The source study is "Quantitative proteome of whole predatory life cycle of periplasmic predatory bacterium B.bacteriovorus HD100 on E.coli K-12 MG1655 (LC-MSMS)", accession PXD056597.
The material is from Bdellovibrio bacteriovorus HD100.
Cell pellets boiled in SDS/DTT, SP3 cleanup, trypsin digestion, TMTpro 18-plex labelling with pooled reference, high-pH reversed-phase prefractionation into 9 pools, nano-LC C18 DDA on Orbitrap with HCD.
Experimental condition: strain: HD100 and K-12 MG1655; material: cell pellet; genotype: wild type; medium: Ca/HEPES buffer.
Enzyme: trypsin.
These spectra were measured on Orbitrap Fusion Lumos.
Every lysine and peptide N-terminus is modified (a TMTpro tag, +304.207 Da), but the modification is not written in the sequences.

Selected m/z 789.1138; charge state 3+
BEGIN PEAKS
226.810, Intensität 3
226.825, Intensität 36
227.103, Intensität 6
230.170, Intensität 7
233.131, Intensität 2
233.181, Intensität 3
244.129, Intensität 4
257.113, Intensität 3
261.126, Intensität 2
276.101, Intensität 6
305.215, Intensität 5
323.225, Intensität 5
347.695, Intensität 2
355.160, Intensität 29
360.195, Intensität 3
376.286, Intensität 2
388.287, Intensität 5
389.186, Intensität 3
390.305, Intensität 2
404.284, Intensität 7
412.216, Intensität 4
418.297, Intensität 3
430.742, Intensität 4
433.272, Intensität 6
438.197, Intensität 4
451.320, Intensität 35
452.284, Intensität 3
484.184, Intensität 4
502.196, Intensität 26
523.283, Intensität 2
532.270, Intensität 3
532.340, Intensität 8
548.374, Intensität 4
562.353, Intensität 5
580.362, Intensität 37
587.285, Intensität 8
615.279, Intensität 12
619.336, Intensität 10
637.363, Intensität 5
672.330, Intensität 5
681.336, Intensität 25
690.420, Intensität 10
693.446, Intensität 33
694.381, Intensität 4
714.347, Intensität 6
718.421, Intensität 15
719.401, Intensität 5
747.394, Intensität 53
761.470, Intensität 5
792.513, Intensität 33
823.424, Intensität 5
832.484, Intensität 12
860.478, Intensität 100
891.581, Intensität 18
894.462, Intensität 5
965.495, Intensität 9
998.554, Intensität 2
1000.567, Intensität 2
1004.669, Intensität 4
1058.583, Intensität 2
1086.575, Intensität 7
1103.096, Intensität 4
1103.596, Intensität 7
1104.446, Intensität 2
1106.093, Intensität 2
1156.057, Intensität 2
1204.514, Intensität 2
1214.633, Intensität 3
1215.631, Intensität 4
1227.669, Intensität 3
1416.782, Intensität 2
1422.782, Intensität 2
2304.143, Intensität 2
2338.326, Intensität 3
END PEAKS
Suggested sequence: QGEQIPEQM(+15.99)IVVLEK
Chance of being right: 0.99
Modified residues: oxidation on M9; Calculated mass: 2364.3220 Da; Error: -1.0 ppm; Share of listed intensity explained: 65%; Bond coverage: 12 of 14; Observed mass: 2364.320 Da; Residues whose order the peaks leave open: G2-E3, P6-E7
Annotation:
| m/z | ion |
|---|---|
| 227.10 | int(PE) |
| 233.13 | int(M(+15.99)I-CO) |
| 261.13 | int(M(+15.99)I) |
| 276.10 | int(QM(+15.99)) |
| 305.22 | whole tag |
| 355.16 | int(PEQ) |
| 360.20 | int(M(+15.99)IV) |
| 389.19 | int(QM(+15.99)I) |
| 433.27 | b1 |
| 451.32 | y1 |
| 502.20 | int(PEQM(+15.99)) |
| 562.35 | y2-H2O |
| 580.36 | y2 |
| 615.28 | int(PEQM(+15.99)I) |
| 619.34 | b3 |
| 693.45 | y3 |
| 714.35 | int(PEQM(+15.99)IV) |
| 719.40 | a4 |
| 747.39 | b4 |
| 792.51 | y4 |
| 832.48 | a5 |
| 860.48 | b5 |
| 891.58 | y5 |
| 1004.67 | y6 |
| 1058.58 | a7 |
| 1086.58 | b7 |
| 1214.63 | b8 |
| 1215.63 | b8 isotope |